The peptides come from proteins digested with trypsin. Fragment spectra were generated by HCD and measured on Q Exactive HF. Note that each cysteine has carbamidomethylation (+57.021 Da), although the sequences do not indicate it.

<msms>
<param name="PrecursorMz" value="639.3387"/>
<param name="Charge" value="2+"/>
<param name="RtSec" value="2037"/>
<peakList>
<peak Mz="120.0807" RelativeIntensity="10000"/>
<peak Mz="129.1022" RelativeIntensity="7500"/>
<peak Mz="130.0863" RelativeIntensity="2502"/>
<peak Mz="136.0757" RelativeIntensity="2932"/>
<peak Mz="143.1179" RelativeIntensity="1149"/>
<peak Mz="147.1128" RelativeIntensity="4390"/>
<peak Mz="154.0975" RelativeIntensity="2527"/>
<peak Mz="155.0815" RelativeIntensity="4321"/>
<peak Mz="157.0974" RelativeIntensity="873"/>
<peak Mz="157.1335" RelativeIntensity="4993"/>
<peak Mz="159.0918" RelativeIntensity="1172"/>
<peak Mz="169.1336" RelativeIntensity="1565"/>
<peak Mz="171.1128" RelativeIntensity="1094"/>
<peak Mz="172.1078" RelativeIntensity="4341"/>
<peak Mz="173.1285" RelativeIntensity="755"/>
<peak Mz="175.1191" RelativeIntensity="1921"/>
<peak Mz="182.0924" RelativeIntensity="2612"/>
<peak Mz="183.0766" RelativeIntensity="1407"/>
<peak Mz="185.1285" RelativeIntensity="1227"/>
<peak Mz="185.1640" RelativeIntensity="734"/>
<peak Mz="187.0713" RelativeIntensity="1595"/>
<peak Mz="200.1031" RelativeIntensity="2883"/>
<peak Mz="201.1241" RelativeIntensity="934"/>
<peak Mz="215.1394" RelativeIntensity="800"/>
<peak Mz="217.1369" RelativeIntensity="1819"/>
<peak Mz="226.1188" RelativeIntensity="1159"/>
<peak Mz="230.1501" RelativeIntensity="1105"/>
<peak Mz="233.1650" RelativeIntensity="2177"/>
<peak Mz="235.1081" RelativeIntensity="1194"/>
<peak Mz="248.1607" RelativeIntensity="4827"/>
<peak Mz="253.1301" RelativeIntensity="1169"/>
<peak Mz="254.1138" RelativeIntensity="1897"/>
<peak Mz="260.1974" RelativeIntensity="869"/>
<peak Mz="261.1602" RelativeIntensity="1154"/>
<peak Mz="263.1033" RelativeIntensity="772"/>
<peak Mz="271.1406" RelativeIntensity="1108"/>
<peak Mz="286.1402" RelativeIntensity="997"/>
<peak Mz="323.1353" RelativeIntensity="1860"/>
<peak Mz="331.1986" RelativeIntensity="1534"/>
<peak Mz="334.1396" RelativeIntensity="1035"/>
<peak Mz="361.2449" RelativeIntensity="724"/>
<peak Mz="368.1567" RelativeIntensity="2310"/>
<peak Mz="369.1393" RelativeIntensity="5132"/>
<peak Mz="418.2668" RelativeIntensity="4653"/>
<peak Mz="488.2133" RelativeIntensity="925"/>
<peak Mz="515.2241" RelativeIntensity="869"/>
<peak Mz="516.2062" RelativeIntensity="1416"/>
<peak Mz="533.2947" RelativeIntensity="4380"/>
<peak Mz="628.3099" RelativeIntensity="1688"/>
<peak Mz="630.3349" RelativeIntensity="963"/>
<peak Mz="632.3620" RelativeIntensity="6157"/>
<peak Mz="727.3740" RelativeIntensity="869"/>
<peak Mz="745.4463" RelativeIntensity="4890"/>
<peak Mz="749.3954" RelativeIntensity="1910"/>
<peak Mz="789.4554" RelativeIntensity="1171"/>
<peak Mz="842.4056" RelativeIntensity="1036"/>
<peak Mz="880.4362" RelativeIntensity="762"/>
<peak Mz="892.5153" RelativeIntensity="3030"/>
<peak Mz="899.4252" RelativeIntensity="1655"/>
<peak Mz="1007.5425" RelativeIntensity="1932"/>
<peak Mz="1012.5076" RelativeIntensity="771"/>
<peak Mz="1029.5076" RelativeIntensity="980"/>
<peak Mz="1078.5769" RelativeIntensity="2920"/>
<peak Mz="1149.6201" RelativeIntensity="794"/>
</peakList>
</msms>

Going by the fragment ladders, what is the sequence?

From precursor m/z 639.3387 and charge 2+, the neutral mass comes to 1276.663 Da.

y ladder (C-terminus first), start = water + proton (19.018):
y1 147.1128: +128.0950 = K
y2 248.1607: +101.0479 = T
y3 361.2449: +113.0842 = L/I
y4 418.2668: +57.0219 = G
y5 533.2947: +115.0279 = D
y6 632.3620: +99.0673 = V
y7 745.4463: +113.0843 = L/I
y8 892.5153: +147.0690 = F
y9 1007.5425: +115.0272 = D
y10 1078.5769: +71.0344 = A
y11 1149.6201: +71.0432 = A
Remaining mass between the last y ion and MH+: 128.05 = Q

b ions in order from the N-terminus, measured from a proton (1.007):
b2 200.1031: +199.0958 = tentatively A + Q, order unknown
b3 271.1406: +71.0375 = A

The peptide assignment is QAADFLVDGLTK, for which the calculated mass is 1276.666 Da. Note that the steps do not separate L from I.

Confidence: 99%
Fragment ions: 120.08 is immonium F, 129.10 is y1-H2O, 130.09 is y1-NH3, 143.12 is GL-CO internal, 147.11 is y1, 171.11 is GL internal, 172.11 is a2, 182.09 is b2-H2O, 183.08 is b2-NH3, 187.07 is AD internal, 200.10 is b2, 215.14 is LT internal, 230.15 is y2-H2O, 233.17 is FL-CO internal, 235.11 is DF-CO internal, 248.16 is y2, 253.13 is b3-H2O, 254.11 is b3-NH3, 261.16 is FL internal, 263.10 is DF internal, 271.14 is b3, 286.14 is DGL internal, 334.14 is ADF internal, 361.24 is y3, 368.16 is b4-H2O, 369.14 is b4-NH3, 418.27 is y4, 515.22 is b5-H2O, 516.21 is b5-NH3, 533.29 is y5, 628.31 is b6-H2O, 630.33 is precursor-H2O++, 632.36 is y6, 727.37 is b7-H2O, 745.45 is y7, 842.41 is b8-H2O, 892.52 is y8, 899.43 is b9-H2O, 1007.54 is y9, 1012.51 is b10-H2O, 1078.58 is y10, 1149.62 is y11